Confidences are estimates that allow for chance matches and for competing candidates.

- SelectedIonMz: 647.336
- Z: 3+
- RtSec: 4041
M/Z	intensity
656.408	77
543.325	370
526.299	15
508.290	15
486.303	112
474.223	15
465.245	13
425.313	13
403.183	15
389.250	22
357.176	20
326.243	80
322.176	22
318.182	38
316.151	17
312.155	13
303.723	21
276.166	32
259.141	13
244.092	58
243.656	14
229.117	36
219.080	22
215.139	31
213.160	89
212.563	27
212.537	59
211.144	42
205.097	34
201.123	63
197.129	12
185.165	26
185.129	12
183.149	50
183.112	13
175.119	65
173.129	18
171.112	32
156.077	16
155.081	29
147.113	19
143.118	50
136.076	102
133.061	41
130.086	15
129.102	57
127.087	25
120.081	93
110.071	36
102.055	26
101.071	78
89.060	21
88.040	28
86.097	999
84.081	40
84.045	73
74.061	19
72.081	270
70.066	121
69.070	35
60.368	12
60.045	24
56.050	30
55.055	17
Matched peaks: 175.119 = y1; 276.166 = y2; 389.250 = y3; 486.303 = y4; 243.656 = y4 2+; 543.325 = y5; 656.408 = y6; 205.097 = b2; 318.182 = b3; 465.245 = b4; 259.141 = y2-NH3; 526.299 = y5-NH3; 127.087 = int. GP-CO; 143.118 = int. GL-CO; 155.081 = int. GP; 171.112 = int. GL; 173.129 = int. SL-CO; 183.112 = int. SL-H2O; 183.149 = int. PL-CO; 197.129 = int. LT-H2O; 201.123 = int. SL; 211.144 = int. PL; 215.139 = int. LT; 219.080 = int. AM[Oxidation]; 229.117 = int. LD; 244.092 = int. DQ; 316.151 = int. SLD; 357.176 = int. LDQ; 403.183 = int. SSLD; 60.045 = immonium S; 70.066 = immonium P; 74.061 = immonium T; 84.045 = immonium Q-NH3; 86.097 = immonium L/I; 88.040 = immonium D; 101.071 = immonium Q; 120.081 = immonium F
Hits: {"FGLFAM[Oxidation]ASSLDQIGPLTR": 0.99}
Mods: oxidation on M6 | Molecular formula: C87H138N22O26S | Calculated monoisotopic mass: 1938.9873 Da | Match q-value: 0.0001 | Protein match: Glutamyl-tRNA(Gln) amidotransferase subunit A (gatA, A0ABM9MRG3)

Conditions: The material is from Fructobacillus tropaeoli. The study examines how the lactic acid bacterium Fructobacillus tropaeoli CRL 2034 makes selenoproteins. Cells were grown with 0 or 5 ppm selenium, and their cell-free extracts were separated by size-exclusion chromatography with selenium detection by ICP-MS. The main selenium peak was then digested and analysed by shotgun proteomics. Conditions of this sample: strain: CRL 2034; material: cell-free extract; medium: MRSf; time: 24 h growth; extract: size-exclusion chromatography selenium peak fraction, trypsin digest. Digestion: trypsin. How were the spectra acquired? On Q Exactive HF, using HCD.